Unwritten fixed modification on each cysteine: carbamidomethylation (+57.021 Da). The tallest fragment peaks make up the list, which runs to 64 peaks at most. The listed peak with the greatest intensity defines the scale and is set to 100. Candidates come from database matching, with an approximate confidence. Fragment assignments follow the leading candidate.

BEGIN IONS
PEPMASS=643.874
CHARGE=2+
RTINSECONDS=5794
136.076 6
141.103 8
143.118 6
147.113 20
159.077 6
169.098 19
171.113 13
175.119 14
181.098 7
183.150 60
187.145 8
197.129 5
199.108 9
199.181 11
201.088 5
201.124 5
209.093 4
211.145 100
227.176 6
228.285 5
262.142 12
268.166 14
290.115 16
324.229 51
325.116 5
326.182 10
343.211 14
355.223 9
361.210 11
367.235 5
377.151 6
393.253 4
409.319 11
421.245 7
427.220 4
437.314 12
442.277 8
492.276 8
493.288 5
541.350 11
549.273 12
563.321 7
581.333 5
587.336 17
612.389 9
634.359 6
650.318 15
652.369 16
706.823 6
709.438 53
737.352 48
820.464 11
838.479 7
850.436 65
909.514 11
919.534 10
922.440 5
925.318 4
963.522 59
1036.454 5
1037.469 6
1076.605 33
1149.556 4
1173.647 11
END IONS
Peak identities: 147.11 y1 +K, 262.14 y2 +D, 361.21 y3 +V, 549.27 y5 +GM, 650.32 y6 +T, 737.35 y7 +S, 850.44 y8 +I, 963.52 y9 +I, 1076.61 y10 +L, 587.34 y11²⁺ +P, 211.15 b2 +IP, 324.23 b3 +L, 437.31 b4 +I, 183.15 a2, 409.32 a4, 159.08 internal TG, 199.18 internal LI-CO, 201.12 internal IS, 227.18 internal LI, 290.12 internal TGM, 377.15 internal STGM
Candidate peptides:
1. IPLIISTGMVDK (prob. 99%)
Elemental formula: C58H103N13O17S
Calculated monoisotopic mass: 1285.7316 Da
Intensity explained: 60%
Bonds covered: 10 of 11
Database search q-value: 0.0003
Measured neutral mass: 1285.733 Da
Residues whose order the peaks leave open: G8-M9
Apparently also in the isolation window: EPLVAAAPAVVAEPAVVPAR, charge 3, m/z 643.04; its peaks: 175.12 y1, 343.21 y3, 442.28 y4, 541.35 y5, 581.33 b6, 612.39 y6, 652.37 b7, 709.44 y7, 820.46 b9, 838.48 y8, 909.51 y9, 919.53 b10

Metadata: Biological source: Bombyx mori. The sample: material: whole animal; time: pupa, day 3 post-pupation; stage: pupa. The protease here was trypsin. For these measurements the instrument was Orbitrap Exploris 480 and fragmentation was done by HCD.